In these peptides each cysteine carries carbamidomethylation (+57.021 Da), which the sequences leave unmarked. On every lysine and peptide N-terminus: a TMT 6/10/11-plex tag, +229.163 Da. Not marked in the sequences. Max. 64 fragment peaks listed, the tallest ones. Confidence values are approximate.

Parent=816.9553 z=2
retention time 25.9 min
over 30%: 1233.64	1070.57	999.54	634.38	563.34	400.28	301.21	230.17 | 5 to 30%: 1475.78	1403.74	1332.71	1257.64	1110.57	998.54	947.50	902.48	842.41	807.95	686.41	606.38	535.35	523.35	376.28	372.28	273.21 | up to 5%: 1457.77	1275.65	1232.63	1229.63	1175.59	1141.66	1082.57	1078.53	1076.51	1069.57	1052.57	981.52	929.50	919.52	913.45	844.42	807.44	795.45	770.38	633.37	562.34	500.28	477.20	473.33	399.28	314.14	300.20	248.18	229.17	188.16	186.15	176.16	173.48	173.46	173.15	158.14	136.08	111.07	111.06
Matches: {"AVYAPSEYFK": 0.99}
Calculated monoisotopic mass: 1631.8965 Da; Precursor error: -0.3 ppm; Share of listed intensity explained: 85%; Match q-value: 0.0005; Protein: Uncharacterized protein (CHLRE_03g157700v5, A8J7H8); Position in protein: 12-21; Taxon: Chlamydomonas reinhardtii; Stretches of unproven order: S6-E7
Ions assigned:
m/z 136.08: Y immonium
m/z 230.17: tag ion
m/z 273.21: a1
m/z 301.21: b1
m/z 314.14: int PSE
m/z 372.28: a2
m/z 376.28: y1
m/z 400.28: b2
m/z 477.20: int PSEY
m/z 500.28: y6 2+
m/z 523.35: y2
m/z 535.35: a3
m/z 563.34: b3
m/z 606.38: a4
m/z 634.38: b4
m/z 686.41: y3
m/z 807.95: parent-H2O 2+
m/z 902.48: y5
m/z 929.50: b7-H2O
m/z 947.50: b7
m/z 981.52: y6-H2O
m/z 999.54: y6
m/z 1052.57: y7-H2O
m/z 1070.57: y7
m/z 1082.57: a8
m/z 1110.57: b8
m/z 1233.64: y8
m/z 1257.64: b9
m/z 1332.71: y9

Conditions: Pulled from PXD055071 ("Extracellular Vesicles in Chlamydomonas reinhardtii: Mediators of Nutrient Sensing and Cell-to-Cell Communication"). Biological source: Chlamydomonas reinhardtii. Digestion protease: trypsin. Peptides were fragmented with HCD and the spectra were recorded on Orbitrap Fusion.